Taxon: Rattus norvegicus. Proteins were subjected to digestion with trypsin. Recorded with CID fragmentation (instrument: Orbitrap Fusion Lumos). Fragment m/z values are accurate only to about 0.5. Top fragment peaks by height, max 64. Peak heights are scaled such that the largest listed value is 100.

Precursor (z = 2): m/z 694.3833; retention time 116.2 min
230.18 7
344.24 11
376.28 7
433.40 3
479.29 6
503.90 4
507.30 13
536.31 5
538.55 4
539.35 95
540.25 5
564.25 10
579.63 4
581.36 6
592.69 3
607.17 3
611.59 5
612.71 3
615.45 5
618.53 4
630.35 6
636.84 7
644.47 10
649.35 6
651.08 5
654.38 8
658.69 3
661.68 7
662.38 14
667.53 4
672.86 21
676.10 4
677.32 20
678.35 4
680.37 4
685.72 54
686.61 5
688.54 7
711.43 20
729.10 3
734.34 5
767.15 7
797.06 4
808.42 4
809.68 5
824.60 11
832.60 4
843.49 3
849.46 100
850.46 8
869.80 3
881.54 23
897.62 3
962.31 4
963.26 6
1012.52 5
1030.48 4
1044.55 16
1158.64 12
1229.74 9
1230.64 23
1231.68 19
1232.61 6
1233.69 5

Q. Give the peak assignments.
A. 344.24 (b1), 376.28 (y1), 479.29 (a2), 507.30 (b2), 536.31 (a3), 539.35 (y2), 540.25 (y2 isotope), 564.25 (b3), 654.38 (y3), 677.32 (b4), 678.35 (b4 isotope), 685.72 (prec-H2O++), 711.43 (y4), 734.34 (b5), 824.60 (y5), 849.46 (b6), 850.46 (b6 isotope), 881.54 (y6), 1012.52 (b7), 1044.55 (y7)

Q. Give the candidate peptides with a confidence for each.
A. (tmt)-NYGIGDYK(tmt)
Posterior probability: 0.99

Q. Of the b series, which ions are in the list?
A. b1, b2, b3, b4, b5, b6 and b7.

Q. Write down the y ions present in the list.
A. y1, y2, y3, y4, y5, y6 and y7.

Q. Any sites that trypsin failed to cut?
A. Count: 0.